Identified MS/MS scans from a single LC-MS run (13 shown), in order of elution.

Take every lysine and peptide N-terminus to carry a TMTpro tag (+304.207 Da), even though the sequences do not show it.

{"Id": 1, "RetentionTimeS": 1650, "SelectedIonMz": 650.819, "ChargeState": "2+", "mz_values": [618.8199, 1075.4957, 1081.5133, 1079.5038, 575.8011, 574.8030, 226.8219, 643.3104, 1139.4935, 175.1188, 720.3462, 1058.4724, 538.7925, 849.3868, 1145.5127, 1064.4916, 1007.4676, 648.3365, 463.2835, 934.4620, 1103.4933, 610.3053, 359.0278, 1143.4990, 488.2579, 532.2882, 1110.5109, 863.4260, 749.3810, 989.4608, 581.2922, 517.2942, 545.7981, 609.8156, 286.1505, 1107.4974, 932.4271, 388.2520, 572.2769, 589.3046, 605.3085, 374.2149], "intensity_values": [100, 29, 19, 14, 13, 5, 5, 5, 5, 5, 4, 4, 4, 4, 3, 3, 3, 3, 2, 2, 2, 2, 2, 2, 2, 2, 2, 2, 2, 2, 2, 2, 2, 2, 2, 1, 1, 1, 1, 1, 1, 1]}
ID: M[Oxidation]EMTNAQR (confidence 90%)
Calculated mass: 1299.6236 Da; Matched intensity: 49%; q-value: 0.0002
Fragment assignments: 175.1188 -> y1, 286.1505 -> y2-NH3, 374.2149 -> y3, 488.2579 -> y4, 517.2942 -> b2-CH4SO, 572.2769 -> y5-NH3, 581.2922 -> b2, 589.3046 -> y5, 618.8199 -> precursor-CH4SO 2+, 648.3365 -> b3-CH4SO, 720.3462 -> y6, 749.3810 -> b4-CH4SO, 849.3868 -> y7, 863.4260 -> b5-CH4SO, 934.4620 -> b6-CH4SO

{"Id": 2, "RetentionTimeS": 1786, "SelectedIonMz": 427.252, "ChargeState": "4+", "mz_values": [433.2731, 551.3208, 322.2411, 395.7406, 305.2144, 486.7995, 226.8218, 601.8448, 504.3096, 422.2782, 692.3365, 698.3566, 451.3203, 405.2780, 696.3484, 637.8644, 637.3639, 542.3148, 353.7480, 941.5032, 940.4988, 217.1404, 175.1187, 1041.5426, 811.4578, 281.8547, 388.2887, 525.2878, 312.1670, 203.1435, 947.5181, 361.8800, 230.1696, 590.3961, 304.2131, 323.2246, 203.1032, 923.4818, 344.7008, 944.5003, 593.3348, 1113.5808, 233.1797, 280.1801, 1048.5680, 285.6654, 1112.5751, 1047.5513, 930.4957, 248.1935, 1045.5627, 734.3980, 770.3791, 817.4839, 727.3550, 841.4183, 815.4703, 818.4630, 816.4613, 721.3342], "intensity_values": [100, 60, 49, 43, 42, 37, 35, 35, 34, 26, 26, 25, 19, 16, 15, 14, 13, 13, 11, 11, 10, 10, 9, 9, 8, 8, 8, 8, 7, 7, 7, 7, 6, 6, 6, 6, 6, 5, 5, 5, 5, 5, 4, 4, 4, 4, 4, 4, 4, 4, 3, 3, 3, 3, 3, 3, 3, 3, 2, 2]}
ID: QATEEHVRK (confidence 99%)
Calculated mass: 1704.9768 Da; Matched intensity: 54%; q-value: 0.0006
Fragment assignments: 203.1435 -> y2 3+, 281.8547 -> y4 3+, 304.2131 -> y2 2+, 305.2144 -> cleaved tag, 353.7480 -> y3 2+, 405.2780 -> a1, 422.2782 -> y4 2+, 433.2731 -> b1, 451.3203 -> y1, 486.7995 -> y5 2+, 504.3096 -> b2, 542.3148 -> y6-H2O 2+, 551.3208 -> y6 2+, 590.3961 -> y2-NH3, 593.3348 -> y7-NH3 2+, 601.8448 -> y7 2+, 637.3639 -> y8 2+, 637.8644 -> y8 2+ isotope, 734.3980 -> b4

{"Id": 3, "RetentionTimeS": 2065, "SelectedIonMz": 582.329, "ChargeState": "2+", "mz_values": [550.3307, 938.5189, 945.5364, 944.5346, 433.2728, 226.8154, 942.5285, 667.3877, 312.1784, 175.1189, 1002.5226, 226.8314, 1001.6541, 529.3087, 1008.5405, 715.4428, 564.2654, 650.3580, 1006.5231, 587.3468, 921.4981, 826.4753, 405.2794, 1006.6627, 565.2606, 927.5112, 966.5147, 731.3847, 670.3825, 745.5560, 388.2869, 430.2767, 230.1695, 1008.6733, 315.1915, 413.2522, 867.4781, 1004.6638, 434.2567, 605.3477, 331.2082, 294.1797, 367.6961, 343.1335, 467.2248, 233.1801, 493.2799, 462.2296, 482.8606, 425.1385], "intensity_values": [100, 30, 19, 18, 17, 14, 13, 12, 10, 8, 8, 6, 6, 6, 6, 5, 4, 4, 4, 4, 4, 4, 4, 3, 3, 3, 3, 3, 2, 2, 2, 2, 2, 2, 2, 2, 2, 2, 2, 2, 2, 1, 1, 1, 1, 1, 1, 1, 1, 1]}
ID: QPGM[Oxidation]VGVR (confidence 90%)
Calculated mass: 1162.6453 Da; Matched intensity: 44%; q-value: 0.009
Fragment assignments: 175.1189 -> y1, 331.2082 -> y3, 405.2794 -> a1, 413.2522 -> y4-NH3, 430.2767 -> y4, 433.2728 -> b1, 550.3307 -> precursor-CH4SO 2+, 587.3468 -> b3, 667.3877 -> y7-CH4SO, 670.3825 -> b4-CH4SO, 731.3847 -> y7, 826.4753 -> b6-CH4SO

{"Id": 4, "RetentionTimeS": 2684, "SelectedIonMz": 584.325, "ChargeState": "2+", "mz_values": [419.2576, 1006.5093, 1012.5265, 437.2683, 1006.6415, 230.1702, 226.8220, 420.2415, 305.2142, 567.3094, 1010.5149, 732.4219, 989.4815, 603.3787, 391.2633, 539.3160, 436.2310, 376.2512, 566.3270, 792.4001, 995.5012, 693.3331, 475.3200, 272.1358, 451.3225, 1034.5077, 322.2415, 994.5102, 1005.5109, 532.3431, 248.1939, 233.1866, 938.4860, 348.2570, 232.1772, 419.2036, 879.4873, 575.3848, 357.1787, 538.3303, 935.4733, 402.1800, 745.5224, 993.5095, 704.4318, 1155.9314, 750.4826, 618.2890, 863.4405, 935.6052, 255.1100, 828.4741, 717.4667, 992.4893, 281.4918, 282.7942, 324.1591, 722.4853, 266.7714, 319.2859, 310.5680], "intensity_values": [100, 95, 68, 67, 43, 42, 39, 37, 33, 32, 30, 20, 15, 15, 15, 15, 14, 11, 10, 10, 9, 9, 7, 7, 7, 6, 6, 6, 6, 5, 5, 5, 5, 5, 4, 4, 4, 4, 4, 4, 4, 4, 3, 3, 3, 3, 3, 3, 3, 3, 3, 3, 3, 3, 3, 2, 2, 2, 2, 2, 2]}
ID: AVGAEFNR (confidence 90%)
Calculated mass: 1166.6369 Da; Matched intensity: 17%; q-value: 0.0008
Fragment assignments: 272.1358 -> y2-NH3, 305.2142 -> cleaved tag, 348.2570 -> a1, 376.2512 -> b1, 419.2036 -> y3-NH3, 436.2310 -> y3, 475.3200 -> b2, 532.3431 -> b3, 575.3848 -> a4, 603.3787 -> b4, 693.3331 -> y6, 732.4219 -> b5, 792.4001 -> y7, 879.4873 -> b6

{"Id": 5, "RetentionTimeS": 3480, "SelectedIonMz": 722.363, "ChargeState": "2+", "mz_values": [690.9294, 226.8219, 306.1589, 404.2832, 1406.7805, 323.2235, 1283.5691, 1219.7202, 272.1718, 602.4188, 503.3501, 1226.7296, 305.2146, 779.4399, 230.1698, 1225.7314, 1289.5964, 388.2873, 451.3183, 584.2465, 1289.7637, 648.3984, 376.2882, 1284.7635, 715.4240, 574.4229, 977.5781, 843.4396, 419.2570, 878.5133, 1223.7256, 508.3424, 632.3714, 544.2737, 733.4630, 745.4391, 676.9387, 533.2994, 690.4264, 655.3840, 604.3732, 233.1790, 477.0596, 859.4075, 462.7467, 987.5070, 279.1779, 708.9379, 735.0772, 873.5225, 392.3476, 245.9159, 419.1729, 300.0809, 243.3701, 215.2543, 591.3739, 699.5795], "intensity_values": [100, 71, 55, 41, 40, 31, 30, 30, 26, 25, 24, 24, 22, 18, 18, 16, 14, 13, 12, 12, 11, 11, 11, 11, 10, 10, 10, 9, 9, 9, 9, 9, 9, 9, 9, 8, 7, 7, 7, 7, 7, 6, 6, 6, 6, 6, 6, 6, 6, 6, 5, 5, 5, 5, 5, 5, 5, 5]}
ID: NNVLDYDMR (confidence 90%)
Calculated mass: 1442.7149 Da; Matched intensity: 14%; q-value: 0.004
Fragment assignments: 305.2146 -> cleaved tag, 306.1589 -> y2, 419.2570 -> b1, 533.2994 -> b2, 584.2465 -> y4, 604.3732 -> a3, 632.3714 -> b3, 843.4396 -> b5-NH3

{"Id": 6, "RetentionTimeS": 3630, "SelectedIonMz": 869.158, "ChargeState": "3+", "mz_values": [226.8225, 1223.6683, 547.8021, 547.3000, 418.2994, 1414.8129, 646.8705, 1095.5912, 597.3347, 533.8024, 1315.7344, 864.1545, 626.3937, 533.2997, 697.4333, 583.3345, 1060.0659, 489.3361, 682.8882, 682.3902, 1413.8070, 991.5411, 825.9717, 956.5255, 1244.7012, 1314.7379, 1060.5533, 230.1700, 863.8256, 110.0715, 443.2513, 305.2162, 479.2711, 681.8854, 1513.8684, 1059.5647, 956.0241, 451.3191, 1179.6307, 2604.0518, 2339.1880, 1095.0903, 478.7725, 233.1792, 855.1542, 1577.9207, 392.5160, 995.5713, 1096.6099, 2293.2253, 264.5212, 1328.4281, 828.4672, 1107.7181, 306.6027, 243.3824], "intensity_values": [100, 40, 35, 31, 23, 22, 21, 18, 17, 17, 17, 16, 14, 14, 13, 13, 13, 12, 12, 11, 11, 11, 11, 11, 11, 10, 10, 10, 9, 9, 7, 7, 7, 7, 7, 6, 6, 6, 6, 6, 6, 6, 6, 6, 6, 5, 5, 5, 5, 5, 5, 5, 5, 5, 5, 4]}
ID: LAHAMGAHVVAFTTSEAKR (confidence 99%)
Calculated mass: 2604.4456 Da; Matched intensity: 30%; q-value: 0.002
Fragment assignments: 110.0715 -> H immonium, 305.2162 -> cleaved tag, 418.2994 -> b1, 443.2513 -> b6 2+, 478.7725 -> b7 2+, 479.2711 -> b7 2+ isotope, 489.3361 -> b2, 547.3000 -> b8 2+, 547.8021 -> b8 2+ isotope, 626.3937 -> b3, 681.8854 -> b11 2+, 697.4333 -> b4, 828.4672 -> b5, 956.5255 -> b7, 995.5713 -> y6, 1314.7379 -> y9, 1413.8070 -> y10

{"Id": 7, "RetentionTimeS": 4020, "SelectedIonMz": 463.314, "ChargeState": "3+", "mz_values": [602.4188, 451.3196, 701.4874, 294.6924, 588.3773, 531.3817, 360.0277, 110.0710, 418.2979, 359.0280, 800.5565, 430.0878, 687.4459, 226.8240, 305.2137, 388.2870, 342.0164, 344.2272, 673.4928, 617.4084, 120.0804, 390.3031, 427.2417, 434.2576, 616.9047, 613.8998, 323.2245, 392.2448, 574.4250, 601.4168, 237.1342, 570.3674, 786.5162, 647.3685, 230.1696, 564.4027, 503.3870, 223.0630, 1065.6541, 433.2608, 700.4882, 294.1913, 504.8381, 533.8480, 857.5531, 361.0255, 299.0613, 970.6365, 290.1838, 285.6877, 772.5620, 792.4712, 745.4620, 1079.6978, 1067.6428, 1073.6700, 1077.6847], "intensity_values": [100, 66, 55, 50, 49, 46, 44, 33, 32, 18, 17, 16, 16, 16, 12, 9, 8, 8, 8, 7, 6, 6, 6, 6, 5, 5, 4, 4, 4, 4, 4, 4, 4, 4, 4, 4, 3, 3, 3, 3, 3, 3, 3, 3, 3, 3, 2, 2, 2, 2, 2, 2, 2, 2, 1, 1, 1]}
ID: LLAVVHK (confidence 99%)
Calculated mass: 1386.9208 Da; Matched intensity: 71%; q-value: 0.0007
Fragment assignments: 110.0710 -> H immonium, 237.1342 -> internal-VH, 294.6924 -> y2 2+, 305.2137 -> cleaved tag, 344.2272 -> y3 2+, 390.3031 -> a1, 418.2979 -> b1, 451.3196 -> y1, 503.3870 -> a2, 531.3817 -> b2, 570.3674 -> y2-H2O, 574.4250 -> a3, 588.3773 -> y2, 602.4188 -> b3, 673.4928 -> a4, 687.4459 -> y3, 701.4874 -> b4, 772.5620 -> a5, 786.5162 -> y4, 800.5565 -> b5, 857.5531 -> y5, 970.6365 -> y6

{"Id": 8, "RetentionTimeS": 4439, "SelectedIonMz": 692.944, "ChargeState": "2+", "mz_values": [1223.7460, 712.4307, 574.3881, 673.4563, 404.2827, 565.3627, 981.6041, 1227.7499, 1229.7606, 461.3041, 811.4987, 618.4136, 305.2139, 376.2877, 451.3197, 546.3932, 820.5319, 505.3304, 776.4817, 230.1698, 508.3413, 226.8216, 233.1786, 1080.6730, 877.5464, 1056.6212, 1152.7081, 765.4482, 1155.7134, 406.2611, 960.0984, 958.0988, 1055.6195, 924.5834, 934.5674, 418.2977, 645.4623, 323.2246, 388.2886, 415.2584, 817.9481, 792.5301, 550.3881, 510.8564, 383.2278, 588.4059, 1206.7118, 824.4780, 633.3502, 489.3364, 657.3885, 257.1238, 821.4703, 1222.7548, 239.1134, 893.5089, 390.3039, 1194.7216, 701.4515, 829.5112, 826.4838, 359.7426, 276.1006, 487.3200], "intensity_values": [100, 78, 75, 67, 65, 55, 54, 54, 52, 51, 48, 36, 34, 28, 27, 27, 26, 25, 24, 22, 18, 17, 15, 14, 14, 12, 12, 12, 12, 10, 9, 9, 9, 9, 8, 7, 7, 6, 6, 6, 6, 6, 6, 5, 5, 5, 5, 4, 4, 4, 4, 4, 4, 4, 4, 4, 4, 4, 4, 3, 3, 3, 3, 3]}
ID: VGIVFGGK (confidence 99%)
Calculated mass: 1383.8735 Da; Matched intensity: 55%; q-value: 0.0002
Fragment assignments: 305.2139 -> cleaved tag, 376.2877 -> a1, 404.2827 -> b1, 451.3197 -> y1, 461.3041 -> b2, 508.3413 -> y2, 546.3932 -> a3, 565.3627 -> y3, 574.3881 -> b3, 645.4623 -> a4, 673.4563 -> b4, 712.4307 -> y4, 792.5301 -> a5, 811.4987 -> y5, 820.5319 -> b5, 877.5464 -> b6, 924.5834 -> y6, 934.5674 -> b7, 981.6041 -> y7
Probably co-isolated: TVLM[Oxidation]QQIANAITHNHPEVK (4+, m/z 692.89): 505.3304 -> b2, 550.3881 -> y2, 618.4136 -> b3, 765.4482 -> b4, 776.4817 -> y4, 893.5089 -> b5

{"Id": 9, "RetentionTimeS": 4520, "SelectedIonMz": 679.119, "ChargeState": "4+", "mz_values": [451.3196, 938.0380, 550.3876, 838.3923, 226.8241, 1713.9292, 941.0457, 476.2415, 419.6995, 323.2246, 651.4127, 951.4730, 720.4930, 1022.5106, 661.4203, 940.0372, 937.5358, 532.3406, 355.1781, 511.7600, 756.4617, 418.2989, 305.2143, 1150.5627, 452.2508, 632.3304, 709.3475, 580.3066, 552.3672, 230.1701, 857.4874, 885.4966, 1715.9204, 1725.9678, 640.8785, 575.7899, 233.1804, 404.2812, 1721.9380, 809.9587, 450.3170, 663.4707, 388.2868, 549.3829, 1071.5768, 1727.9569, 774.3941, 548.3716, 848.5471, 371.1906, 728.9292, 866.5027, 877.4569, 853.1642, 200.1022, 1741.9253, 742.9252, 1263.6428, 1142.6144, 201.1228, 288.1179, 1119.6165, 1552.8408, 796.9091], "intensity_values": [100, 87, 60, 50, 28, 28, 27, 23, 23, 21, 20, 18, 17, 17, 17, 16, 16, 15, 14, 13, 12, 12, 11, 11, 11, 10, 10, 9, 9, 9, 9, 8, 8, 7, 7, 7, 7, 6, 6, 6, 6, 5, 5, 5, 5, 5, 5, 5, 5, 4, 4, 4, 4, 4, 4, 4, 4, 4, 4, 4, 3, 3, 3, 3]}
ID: M[Oxidation]QEEIAQLEVTGESGAGLVK (confidence 99%)
Calculated mass: 2712.4501 Da; Matched intensity: 38%; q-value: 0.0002
Fragment assignments: 288.1179 -> internal-TGE, 305.2143 -> cleaved tag, 371.1906 -> internal-QLE, 451.3196 -> y1, 452.2508 -> b1, 550.3876 -> y2, 580.3066 -> b2, 663.4707 -> y3, 709.3475 -> b3, 720.4930 -> y4, 774.3941 -> b4-CH4SO, 838.3923 -> b4, 848.5471 -> y6, 951.4730 -> b5, 1022.5106 -> b6, 1150.5627 -> b7, 1263.6428 -> b8

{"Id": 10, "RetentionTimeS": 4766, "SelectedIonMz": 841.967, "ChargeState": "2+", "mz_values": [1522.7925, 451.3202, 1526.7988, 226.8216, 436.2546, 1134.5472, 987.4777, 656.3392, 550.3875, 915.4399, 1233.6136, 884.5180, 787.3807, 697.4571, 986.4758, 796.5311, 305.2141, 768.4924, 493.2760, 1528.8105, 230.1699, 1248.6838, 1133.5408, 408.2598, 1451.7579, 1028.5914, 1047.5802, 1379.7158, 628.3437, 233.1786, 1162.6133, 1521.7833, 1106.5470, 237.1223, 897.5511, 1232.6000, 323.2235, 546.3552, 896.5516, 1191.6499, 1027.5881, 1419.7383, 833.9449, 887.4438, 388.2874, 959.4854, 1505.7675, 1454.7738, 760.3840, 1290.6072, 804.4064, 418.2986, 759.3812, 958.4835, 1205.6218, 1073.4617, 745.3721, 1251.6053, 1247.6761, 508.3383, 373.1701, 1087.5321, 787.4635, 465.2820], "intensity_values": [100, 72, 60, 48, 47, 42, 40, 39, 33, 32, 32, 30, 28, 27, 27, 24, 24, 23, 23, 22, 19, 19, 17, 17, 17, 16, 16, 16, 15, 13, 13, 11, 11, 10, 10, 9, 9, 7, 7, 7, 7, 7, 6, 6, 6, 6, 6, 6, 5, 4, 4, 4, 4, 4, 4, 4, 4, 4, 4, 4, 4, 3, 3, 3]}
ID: MGYMQAFVK (confidence 99%)
Calculated mass: 1681.9181 Da; Matched intensity: 40%; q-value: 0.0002
Fragment assignments: 305.2141 -> cleaved tag, 408.2598 -> a1, 436.2546 -> b1, 451.3202 -> y1, 465.2820 -> a2, 493.2760 -> b2, 550.3875 -> y2, 628.3437 -> a3, 656.3392 -> b3, 697.4571 -> y3, 759.3812 -> a4, 768.4924 -> y4, 787.3807 -> b4, 887.4438 -> a5, 896.5516 -> y5, 915.4399 -> b5, 958.4835 -> a6, 986.4758 -> b6, 1027.5881 -> y6, 1133.5408 -> b7, 1247.6761 -> y8

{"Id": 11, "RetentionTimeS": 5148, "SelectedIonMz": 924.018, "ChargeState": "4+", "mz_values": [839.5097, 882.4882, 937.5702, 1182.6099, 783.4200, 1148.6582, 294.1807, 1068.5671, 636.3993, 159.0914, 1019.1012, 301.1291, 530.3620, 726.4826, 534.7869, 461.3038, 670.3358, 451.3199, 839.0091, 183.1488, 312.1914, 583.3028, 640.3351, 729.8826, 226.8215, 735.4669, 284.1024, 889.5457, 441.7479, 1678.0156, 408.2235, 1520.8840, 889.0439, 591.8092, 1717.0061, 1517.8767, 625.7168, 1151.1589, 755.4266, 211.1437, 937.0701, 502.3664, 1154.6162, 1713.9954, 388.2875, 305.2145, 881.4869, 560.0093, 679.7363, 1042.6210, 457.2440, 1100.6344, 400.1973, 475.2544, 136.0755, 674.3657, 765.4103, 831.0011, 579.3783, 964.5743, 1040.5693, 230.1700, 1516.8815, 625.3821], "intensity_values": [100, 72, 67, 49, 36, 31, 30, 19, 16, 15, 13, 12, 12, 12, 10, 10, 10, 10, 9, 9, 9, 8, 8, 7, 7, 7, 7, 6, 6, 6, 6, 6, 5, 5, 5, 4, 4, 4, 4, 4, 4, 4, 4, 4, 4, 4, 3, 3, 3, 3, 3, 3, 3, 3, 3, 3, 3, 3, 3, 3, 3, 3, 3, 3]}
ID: YDSIVWNPITYYPVPKPSTQVGQK (confidence 99%)
Calculated mass: 3692.0436 Da; Matched intensity: 84%; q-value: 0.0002
Fragment assignments: 136.0755 -> Y immonium, 159.0914 -> W immonium, 183.1488 -> internal-PI-CO, 211.1437 -> internal-PI, 294.1807 -> internal-PVP, 301.1291 -> internal-WN, 305.2145 -> cleaved tag, 312.1914 -> internal-PIT, 400.1973 -> internal-VWN, 451.3199 -> y1, 457.2440 -> internal-YPVP, 475.2544 -> internal-PITY, 502.3664 -> internal-PK-CO, 530.3620 -> internal-PK, 560.0093 -> y10 3+, 579.3783 -> y2, 583.3028 -> b2, 625.3821 -> y12 3+, 625.7168 -> y12 3+ isotope, 636.3993 -> y3, 670.3358 -> b3, 679.7363 -> y13 3+, 726.4826 -> internal-PVPK, 735.4669 -> y4, 755.4266 -> a4, 765.4103 -> b4-H2O, 783.4200 -> b4, 831.0011 -> y10-NH3 2+, 839.5097 -> y10 2+, 882.4882 -> b5, 889.0439 -> y11 2+, 889.5457 -> y11 2+ isotope, 937.5702 -> y12 2+, 964.5743 -> y6, 1019.1012 -> y13 2+, 1040.5693 -> a6, 1068.5671 -> b6, 1100.6344 -> y14 2+, 1148.6582 -> y8, 1151.1589 -> y15 2+, 1154.6162 -> a7, 1182.6099 -> b7, 1678.0156 -> y10

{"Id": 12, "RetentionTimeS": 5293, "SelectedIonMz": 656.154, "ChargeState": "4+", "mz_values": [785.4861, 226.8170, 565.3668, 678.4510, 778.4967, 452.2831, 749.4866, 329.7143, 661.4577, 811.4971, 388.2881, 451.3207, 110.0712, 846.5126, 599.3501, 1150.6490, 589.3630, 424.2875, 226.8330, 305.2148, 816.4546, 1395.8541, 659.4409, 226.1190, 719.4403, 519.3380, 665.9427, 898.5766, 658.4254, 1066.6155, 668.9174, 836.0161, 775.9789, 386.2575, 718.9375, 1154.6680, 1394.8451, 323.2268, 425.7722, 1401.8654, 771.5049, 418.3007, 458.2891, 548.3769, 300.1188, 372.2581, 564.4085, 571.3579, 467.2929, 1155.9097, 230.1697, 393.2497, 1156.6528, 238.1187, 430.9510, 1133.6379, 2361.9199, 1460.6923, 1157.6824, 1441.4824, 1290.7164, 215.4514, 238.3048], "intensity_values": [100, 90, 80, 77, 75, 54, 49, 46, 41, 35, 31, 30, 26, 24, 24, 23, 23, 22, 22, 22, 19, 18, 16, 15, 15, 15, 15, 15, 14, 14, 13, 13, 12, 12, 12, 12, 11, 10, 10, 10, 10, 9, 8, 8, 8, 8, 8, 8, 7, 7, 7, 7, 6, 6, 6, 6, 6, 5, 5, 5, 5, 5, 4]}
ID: FLLATTDPQKLPVTILSR (confidence 99%)
Calculated mass: 2620.5813 Da; Matched intensity: 48%; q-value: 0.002
Fragment assignments: 226.1190 -> internal-PQ, 305.2148 -> cleaved tag, 393.2497 -> y7 2+, 424.2875 -> a1, 452.2831 -> b1, 519.3380 -> y11 3+, 565.3668 -> b2, 571.3579 -> y5-H2O, 589.3630 -> y5, 658.4254 -> internal-PQK, 665.9427 -> y9 2+, 678.4510 -> b3, 749.4866 -> b4, 771.5049 -> internal-PQKL, 778.4967 -> y11 2+, 785.4861 -> y7, 836.0161 -> y12 2+, 898.5766 -> y8, 1066.6155 -> b7

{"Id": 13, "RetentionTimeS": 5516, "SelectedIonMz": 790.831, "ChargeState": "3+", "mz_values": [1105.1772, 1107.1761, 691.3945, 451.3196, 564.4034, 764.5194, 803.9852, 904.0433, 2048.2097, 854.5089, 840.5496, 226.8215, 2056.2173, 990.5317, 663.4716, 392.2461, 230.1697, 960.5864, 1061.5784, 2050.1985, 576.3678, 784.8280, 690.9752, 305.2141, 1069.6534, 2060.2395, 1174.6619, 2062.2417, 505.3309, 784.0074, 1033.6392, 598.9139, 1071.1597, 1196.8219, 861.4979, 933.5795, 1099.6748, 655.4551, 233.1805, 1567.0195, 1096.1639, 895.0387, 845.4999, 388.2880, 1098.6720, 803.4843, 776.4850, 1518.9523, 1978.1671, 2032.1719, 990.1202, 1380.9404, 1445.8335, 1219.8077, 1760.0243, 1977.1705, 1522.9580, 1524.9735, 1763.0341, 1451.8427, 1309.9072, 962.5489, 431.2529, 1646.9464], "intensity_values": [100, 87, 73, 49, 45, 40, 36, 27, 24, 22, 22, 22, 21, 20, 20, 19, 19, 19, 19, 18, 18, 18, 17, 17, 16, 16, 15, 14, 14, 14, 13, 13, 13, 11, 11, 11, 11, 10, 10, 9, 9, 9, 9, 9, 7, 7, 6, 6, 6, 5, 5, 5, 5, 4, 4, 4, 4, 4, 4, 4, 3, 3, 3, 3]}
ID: SLADIGEALKTVLK (confidence 99%)
Calculated mass: 2369.4715 Da; Matched intensity: 54%; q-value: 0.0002
Fragment assignments: 305.2141 -> cleaved tag, 392.2461 -> b1, 451.3196 -> y1, 505.3309 -> b2, 564.4034 -> y2, 576.3678 -> b3, 598.9139 -> y5 2+, 655.4551 -> y6 2+, 663.4716 -> y3, 690.9752 -> y7 2+, 691.3945 -> b4, 764.5194 -> y4, 784.0074 -> y9 2+, 784.8280 -> precursor-H2O 3+, 803.9852 -> b10 2+, 840.5496 -> y10 2+, 845.4999 -> b11-H2O 2+, 854.5089 -> b11 2+, 861.4979 -> b6, 895.0387 -> b12-H2O 2+, 904.0433 -> b12 2+, 933.5795 -> y12 2+, 960.5864 -> b13 2+, 990.1202 -> y13 2+, 1061.5784 -> b8, 1174.6619 -> b9, 1196.8219 -> y5, 1309.9072 -> y6, 1380.9404 -> y7, 1567.0195 -> y9

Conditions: Protease used: trypsin. Note that the instrument was Orbitrap Fusion Lumos.